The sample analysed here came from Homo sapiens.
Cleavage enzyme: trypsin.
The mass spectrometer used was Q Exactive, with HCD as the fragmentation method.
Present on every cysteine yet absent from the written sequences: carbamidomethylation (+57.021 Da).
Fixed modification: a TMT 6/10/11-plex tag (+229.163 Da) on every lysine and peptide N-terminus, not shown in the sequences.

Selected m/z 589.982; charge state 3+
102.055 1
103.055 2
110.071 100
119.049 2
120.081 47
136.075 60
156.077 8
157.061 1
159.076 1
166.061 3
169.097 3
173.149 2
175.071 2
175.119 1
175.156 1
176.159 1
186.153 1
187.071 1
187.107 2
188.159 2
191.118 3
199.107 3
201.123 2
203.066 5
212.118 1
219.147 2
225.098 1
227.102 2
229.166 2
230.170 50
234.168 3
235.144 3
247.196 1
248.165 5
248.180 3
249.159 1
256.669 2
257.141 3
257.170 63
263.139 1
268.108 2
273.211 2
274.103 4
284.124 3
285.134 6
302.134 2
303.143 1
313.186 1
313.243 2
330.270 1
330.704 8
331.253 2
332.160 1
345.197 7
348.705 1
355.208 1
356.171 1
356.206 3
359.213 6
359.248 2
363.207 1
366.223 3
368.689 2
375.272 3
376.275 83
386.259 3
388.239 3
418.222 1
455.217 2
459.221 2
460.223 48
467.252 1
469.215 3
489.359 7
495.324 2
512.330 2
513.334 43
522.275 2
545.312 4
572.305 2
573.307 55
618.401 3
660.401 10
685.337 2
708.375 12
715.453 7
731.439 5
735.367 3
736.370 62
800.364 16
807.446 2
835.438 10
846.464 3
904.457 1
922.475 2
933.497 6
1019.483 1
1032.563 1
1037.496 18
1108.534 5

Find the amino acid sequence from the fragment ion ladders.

The neutral mass of the precursor (m/z 589.982, 3+) is 1766.924 Da.

y fragments, read from the C-terminus, starting with one water and one proton (19.018):
y1 376.275: +357.257 = K(+229.16)
y2 513.334: +137.059 = H
y3 660.401: +147.067 = F
y4 731.439: +71.038 = A
y5 846.464: +115.025 = D
y6 933.497: +87.033 = S
y7 1032.563: +99.066 = V
Subtract the last y ion from the whole peptide (MH+): 735.37 = an unresolved gap

b series, read from the N-terminus, beginning at a proton (1.007):
b1 345.197: +344.190 = D with the terminal +229.16
b2 460.223: +115.026 = D
b3 573.307: +113.084 = L/I
b4 736.370: +163.063 = Y
b5 835.438: +99.068 = V
b6 922.475: +87.037 = S
b7 1037.496: +115.021 = D
b8 1108.534: +71.038 = A
MH+ minus water minus the last b ion: 641.39 = an unresolved gap

Answer: the peptide is DDLYVSDAFHK, with calculated mass 1766.924 Da. The mass differences alone cannot distinguish L from I.

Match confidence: 99%
Marked peaks: {"imm H": 110.071, "y1": 376.275, "y2++": 257.170, "b4": 736.370, "imm Y": 136.075, "b3": 573.307, "cleaved tag": 230.170, "b2": 460.223, "imm F": 120.081, "y2": 513.334, "b7": 1037.496, "a4": 708.375, "y3": 660.401, "b5": 835.438, "y3++": 330.704, "b1": 345.197, "FH internal": 285.134, "y6": 933.497, "SD internal": 203.066, "y4": 731.439, "b8": 1108.534, "a3": 545.312, "SDA internal": 274.103, "FH-CO internal": 257.141, "y5": 846.464, "VS-H2O internal": 169.097, "VSD-H2O internal": 284.124, "y4++": 366.223, "YV-CO internal": 235.144, "a5": 807.446, "y2-H2O": 495.324, "VSD internal": 302.134, "b6": 922.475, "y1-NH3": 359.248, "SD-CO internal": 175.071, "VS internal": 187.107, "AFH internal": 356.171, "DA-CO internal": 159.076, "b6-H2O": 904.457, "b7-H2O": 1019.483, "y6++": 467.252, "YV internal": 263.139, "y7": 1032.563, "DA internal": 187.071}